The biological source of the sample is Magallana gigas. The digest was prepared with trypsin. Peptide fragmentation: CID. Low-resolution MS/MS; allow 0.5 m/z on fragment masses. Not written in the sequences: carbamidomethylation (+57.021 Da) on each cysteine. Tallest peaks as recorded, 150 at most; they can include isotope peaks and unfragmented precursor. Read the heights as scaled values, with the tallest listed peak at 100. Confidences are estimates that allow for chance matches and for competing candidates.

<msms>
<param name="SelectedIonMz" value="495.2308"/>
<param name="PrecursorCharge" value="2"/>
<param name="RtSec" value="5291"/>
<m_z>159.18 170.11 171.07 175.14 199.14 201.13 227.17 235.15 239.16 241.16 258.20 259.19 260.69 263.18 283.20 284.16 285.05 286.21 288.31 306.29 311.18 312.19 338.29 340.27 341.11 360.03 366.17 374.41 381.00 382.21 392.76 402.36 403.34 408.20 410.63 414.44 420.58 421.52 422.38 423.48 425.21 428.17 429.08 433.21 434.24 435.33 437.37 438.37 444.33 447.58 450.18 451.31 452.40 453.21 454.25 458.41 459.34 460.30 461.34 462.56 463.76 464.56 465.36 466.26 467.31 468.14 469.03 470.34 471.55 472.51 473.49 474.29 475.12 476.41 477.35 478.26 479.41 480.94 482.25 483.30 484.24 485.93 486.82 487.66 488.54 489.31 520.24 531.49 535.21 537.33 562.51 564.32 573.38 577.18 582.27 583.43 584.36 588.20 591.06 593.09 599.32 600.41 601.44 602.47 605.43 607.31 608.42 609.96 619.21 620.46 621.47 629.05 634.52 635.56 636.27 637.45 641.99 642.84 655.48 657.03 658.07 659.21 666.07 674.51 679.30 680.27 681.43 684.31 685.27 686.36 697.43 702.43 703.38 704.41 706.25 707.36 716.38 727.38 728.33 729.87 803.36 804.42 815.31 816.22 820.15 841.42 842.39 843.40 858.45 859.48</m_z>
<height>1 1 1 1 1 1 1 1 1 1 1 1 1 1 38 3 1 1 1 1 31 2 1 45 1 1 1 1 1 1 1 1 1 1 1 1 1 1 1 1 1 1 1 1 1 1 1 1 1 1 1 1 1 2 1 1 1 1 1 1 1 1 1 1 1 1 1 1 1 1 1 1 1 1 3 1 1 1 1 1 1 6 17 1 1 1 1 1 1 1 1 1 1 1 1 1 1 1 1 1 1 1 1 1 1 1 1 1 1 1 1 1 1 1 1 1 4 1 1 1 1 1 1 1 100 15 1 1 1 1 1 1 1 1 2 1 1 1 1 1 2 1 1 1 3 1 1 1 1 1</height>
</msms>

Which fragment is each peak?
a(2) (283.20); b(2) (311.18); y(5)^2 (340.27); y(5) (679.30); y(5)+i (680.27)

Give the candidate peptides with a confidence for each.
FYPEFMR
Reliability: strong

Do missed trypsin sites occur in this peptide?
No missed sites.

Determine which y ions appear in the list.
y5.